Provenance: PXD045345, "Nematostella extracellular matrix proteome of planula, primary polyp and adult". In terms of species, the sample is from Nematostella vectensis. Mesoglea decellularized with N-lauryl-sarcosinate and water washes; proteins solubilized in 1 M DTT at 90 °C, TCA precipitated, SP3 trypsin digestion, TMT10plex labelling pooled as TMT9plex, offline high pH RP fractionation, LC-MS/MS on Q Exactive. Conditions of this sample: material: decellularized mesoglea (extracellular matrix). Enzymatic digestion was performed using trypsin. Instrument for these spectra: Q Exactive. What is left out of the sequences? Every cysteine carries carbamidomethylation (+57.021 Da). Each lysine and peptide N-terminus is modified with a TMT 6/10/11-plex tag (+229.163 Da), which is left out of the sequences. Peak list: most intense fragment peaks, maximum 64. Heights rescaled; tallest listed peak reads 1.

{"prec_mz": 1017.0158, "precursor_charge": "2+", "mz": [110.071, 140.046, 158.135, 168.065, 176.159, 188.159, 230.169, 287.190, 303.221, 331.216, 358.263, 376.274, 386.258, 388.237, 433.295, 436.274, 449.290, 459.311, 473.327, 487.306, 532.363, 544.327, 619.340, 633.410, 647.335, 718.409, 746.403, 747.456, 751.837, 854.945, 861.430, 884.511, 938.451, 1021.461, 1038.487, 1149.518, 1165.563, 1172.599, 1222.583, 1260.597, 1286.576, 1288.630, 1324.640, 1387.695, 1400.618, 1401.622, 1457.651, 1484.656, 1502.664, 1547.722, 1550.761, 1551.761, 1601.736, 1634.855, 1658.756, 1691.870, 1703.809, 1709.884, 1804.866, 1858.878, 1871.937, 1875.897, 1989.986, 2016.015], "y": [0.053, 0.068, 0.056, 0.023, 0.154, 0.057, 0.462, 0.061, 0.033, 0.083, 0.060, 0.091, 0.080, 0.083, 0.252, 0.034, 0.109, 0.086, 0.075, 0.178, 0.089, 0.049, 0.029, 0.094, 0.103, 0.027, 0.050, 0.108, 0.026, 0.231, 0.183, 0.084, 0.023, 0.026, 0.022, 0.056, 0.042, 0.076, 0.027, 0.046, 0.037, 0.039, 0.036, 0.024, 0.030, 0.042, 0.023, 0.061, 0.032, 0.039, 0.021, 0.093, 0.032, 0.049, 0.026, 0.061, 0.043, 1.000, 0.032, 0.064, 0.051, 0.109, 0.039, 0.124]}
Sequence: TGVCVDCQHNTVGK 99%
Theoretical neutral mass: 2032.0236 Da; Cleavages seen: 13 of 13; Taxon: Nematostella vectensis
Ion assignments: 376.274 (y1), 433.295 (y2), 532.363 (y3), 633.410 (y4), 747.456 (y5), 884.511 (y6), 1172.599 (y8), 331.216 (b1), 388.237 (b2), 487.306 (b3), 647.335 (b4), 746.403 (b5), 861.430 (b6), 1021.461 (b7), 1149.518 (b8), 1286.576 (b9), 1400.618 (b10), 358.263 (y1-18), 303.221 (a1), 459.311 (a3), 619.340 (a4), 718.409 (a5), 110.071 (immonium H), 230.169 (whole tag), 1401.622 (b10 13C)